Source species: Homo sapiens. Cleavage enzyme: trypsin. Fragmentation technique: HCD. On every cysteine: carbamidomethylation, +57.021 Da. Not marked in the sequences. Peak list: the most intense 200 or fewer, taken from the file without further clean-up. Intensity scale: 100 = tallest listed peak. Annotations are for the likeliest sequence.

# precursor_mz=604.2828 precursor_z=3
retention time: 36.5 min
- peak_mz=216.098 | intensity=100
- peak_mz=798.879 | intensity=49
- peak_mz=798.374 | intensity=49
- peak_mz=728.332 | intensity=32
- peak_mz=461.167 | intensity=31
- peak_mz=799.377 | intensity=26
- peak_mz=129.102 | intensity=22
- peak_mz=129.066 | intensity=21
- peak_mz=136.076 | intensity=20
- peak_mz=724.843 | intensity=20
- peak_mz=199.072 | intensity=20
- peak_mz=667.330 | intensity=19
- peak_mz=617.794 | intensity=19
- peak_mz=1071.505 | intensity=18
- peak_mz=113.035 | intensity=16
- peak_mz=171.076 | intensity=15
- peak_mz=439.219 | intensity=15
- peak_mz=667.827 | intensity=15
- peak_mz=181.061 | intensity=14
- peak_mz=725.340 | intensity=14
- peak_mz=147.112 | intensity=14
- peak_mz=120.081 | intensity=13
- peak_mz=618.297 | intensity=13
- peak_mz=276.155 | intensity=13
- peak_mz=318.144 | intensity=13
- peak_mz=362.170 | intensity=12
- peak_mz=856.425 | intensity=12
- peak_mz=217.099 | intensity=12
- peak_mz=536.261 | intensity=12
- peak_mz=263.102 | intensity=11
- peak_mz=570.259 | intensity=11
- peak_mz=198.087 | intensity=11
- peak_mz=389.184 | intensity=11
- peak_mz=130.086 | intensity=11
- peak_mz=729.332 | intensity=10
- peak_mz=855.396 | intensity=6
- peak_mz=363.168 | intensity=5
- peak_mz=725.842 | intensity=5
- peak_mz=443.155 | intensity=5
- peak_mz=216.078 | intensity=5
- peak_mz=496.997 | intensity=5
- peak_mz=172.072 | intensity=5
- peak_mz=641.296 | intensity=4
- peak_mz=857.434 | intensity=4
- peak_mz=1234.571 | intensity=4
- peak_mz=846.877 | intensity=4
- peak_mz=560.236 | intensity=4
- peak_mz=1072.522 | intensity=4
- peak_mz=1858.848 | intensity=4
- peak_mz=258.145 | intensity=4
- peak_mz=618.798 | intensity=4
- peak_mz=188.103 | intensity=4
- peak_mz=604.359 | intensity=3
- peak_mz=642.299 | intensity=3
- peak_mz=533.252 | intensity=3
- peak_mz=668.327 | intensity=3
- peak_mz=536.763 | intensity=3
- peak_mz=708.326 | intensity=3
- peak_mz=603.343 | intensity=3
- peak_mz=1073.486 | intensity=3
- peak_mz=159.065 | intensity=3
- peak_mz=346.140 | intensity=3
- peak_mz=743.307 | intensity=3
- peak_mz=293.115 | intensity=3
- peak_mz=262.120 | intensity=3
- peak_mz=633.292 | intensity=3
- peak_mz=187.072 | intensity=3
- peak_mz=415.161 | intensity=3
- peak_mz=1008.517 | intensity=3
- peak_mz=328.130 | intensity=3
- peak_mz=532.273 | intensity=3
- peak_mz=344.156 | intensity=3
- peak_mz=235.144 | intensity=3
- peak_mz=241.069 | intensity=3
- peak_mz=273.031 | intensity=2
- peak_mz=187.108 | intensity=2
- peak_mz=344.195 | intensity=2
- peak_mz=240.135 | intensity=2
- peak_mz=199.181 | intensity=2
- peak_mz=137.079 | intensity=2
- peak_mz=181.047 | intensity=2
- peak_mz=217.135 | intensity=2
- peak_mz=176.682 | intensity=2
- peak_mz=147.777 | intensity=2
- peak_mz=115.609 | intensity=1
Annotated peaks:
y1: 147.112
y2: 276.155
y3: 439.219
y4: 570.259
y5: 641.296
y6: 728.332
y7: 856.425
y9: 1071.505
y9^2+: 536.261
y10: 1234.571
y10^2+: 617.794
y11^2+: 667.330
y12^2+: 724.843
y13^2+: 798.374
y14^2+: 855.396
b2: 216.098
b3: 363.168
y1-H2O: 129.102
y1-NH3: 130.086
y2-H2O: 258.145
y14-NH3^2+: 846.877
b2-H2O: 198.087
b2-NH3: 199.072
b3-NH3: 346.140
b4-NH3: 461.167
b5-NH3: 560.236
b9-H2O^2+: 533.252
a2: 188.103
internal NF: 262.120
internal FD: 263.102
internal YE: 293.115
internal SQK: 344.195
internal FDV: 362.170
immonium F: 120.081
immonium Y: 136.076
immonium Y iso1: 137.079
b2 iso1: 217.099
y9^2+ iso1: 536.763
y10^2+ iso1: 618.297
y10^2+ iso2: 618.798
y5 iso1: 642.299
y11^2+ iso1: 667.827
y11^2+ iso2: 668.327
y12^2+ iso1: 725.340
y12^2+ iso2: 725.842
y6 iso1: 729.332
y13^2+ iso1: 798.879
y13^2+ iso2: 799.377
y7 iso1: 857.434
Plausible peptides:
#1 TNFDVYSQKSAMYEK 99%
Calculated mass: 1809.8244 Da
Cleavages seen: 13 of 14
Species: Homo sapiens
Observed mass: 1809.827 Da
Residues the ladder does not order: S7-Q8